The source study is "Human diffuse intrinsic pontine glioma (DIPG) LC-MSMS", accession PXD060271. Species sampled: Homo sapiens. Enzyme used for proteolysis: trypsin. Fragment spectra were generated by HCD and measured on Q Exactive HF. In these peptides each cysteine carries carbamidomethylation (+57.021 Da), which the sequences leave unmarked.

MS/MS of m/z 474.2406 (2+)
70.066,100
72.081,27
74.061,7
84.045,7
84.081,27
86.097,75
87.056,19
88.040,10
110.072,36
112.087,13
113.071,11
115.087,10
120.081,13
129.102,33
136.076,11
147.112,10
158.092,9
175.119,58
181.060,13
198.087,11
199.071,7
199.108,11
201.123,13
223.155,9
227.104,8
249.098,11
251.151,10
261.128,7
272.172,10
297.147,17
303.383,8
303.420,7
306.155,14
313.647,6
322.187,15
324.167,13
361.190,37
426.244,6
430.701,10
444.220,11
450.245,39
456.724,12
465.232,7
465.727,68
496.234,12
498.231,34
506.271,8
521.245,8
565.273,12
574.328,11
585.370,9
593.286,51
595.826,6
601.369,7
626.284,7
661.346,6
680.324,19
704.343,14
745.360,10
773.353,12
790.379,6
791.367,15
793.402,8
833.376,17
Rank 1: PERDQFR
Posterior probability: 95%
Modifications: none | Molecular formula: C40H62N14O13 | Calculated monoisotopic mass: 946.4621 Da | Matched intensity: 45% | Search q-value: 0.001 | Observed mass: 946.467 Da
Peak labels: 175.119 [y1], 322.187 [y2], 450.245 [y3], 565.273 [y4], 361.190 [y5++], 227.104 [b2], 498.231 [b4], 626.284 [b5], 313.647 [b5++], 773.353 [b6], 158.092 [y1-NH3], 704.343 [y5-NH3], 833.376 [y6-NH3], 199.108 [a2], 745.360 [a6], 465.232 [prec-H2O++], 465.727 [prec-NH3++], 70.066 [imm. P], 84.045 [imm. E-H2O], 88.040 [imm. D], 112.087 [imm. R-NH3], 120.081 [imm. F]